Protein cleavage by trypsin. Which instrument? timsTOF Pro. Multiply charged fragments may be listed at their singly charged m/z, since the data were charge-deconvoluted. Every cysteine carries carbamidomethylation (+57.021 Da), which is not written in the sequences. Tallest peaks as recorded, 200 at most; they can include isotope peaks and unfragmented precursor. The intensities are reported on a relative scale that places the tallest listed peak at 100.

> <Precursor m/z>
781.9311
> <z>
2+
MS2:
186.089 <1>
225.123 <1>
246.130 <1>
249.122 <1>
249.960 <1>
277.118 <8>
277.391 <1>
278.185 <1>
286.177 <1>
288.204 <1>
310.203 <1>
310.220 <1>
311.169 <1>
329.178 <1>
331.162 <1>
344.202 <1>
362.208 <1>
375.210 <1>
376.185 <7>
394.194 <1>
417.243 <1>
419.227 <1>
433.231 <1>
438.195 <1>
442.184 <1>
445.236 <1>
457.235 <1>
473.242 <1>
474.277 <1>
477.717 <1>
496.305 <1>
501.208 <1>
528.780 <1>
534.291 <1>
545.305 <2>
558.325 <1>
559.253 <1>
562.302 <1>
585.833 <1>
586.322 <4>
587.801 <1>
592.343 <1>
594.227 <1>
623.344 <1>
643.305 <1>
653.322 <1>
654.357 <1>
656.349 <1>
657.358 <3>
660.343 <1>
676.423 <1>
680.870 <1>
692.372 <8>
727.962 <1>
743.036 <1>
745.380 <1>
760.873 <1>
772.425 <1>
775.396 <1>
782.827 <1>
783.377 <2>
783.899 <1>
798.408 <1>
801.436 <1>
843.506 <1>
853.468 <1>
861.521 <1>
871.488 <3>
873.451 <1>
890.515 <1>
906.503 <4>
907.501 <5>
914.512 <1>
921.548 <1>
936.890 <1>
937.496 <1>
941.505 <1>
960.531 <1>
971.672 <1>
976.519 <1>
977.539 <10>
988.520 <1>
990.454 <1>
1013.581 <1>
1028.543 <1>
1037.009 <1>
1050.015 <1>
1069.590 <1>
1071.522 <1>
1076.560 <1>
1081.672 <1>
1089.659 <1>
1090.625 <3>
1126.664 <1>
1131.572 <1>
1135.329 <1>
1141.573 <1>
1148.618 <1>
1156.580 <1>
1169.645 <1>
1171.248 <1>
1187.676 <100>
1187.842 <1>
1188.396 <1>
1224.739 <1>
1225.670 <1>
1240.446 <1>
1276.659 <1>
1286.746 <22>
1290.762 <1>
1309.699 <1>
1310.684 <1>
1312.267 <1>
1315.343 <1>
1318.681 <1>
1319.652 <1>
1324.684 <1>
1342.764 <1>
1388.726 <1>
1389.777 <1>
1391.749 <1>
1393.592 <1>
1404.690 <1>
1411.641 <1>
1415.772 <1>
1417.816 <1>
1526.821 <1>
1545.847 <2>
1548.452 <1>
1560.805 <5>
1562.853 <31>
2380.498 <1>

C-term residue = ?
Arginine (R)

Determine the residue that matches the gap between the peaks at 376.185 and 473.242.
The interval measures 97.057 and matches proline (P), residue mass 97.053.

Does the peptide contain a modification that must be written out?
Yes. To be listed: hydroxyisobutyrylation on K7.

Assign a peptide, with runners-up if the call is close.
FEVPIAK[+86.0368]FQELR, 90%

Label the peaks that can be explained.
y9 at 1187.676, precursor at 1562.853, y10 at 1286.746, y7 at 977.539, y5 at 692.372, b2 at 277.118, b3 at 376.185, b5 at 586.322, y6 at 906.503, b7 at 871.488, b6 at 657.358, y8 at 1090.625, y4 at 545.305, a2 at 249.122, y3 at 417.243, a5 at 558.325, y9-NH3²⁺ at 585.833, y2 at 288.204, b4 at 473.242, y6-NH3²⁺ at 445.236, internal K[+86.0368]F at 362.208, internal AK[+86.0368] at 286.177, y11 at 1415.772

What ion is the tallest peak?
The signal at m/z 1187.676 corresponds to y9, namely the last 9 residues (PIAKFQELR), charge 1+.